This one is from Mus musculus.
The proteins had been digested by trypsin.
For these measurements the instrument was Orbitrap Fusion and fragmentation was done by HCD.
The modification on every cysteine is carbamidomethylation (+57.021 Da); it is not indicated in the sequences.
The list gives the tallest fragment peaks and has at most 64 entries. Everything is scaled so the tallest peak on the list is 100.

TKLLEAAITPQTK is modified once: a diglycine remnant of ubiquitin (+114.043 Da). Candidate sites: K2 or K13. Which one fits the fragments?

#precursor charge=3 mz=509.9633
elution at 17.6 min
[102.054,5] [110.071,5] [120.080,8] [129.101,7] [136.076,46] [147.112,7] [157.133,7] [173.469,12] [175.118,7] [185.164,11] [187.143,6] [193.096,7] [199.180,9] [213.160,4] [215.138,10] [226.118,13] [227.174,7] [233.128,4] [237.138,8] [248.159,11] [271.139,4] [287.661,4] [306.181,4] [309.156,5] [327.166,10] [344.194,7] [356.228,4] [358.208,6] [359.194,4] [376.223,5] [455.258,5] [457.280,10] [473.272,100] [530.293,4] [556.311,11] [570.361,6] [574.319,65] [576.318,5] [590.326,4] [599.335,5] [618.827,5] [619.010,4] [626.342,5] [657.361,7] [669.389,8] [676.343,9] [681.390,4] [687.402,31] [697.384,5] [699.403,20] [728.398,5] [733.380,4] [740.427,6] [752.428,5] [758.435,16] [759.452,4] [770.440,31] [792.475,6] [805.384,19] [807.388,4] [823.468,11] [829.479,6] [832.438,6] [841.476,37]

It is on K2, making the peptide TK(+114.04)LLEAAITPQTK. K2 fits y4 at 473.272, y5 at 574.319 and b7 at 841.476; the alternative, K13, fails to.

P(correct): 99%
What each peak is: 102.054 = imm E; 129.101 = y1-H2O; 147.112 = y1; 187.143 = int. IT-CO; 199.180 = int. LL-CO; 215.138 = int. IT; 226.118 = int. PQ; 227.174 = int. LL; 237.138 = y4^2+; 248.159 = y2; 287.661 = y5^2+; 327.166 = b2-NH3; 344.194 = b2; 356.228 = int. K(+114.04)L; 358.208 = y3-H2O; 359.194 = y3-NH3; 376.223 = y3; 455.258 = y4-H2O; 457.280 = b3; 473.272 = y4; 556.311 = y5-H2O; 570.361 = b4; 574.319 = y5; 669.389 = y6-H2O; 681.390 = b5-H2O; 687.402 = y6; 699.403 = b5; 740.427 = y7-H2O; 752.428 = b6-H2O; 758.435 = y7; 770.440 = b6; 823.468 = b7-H2O; 829.479 = y8; 841.476 = b7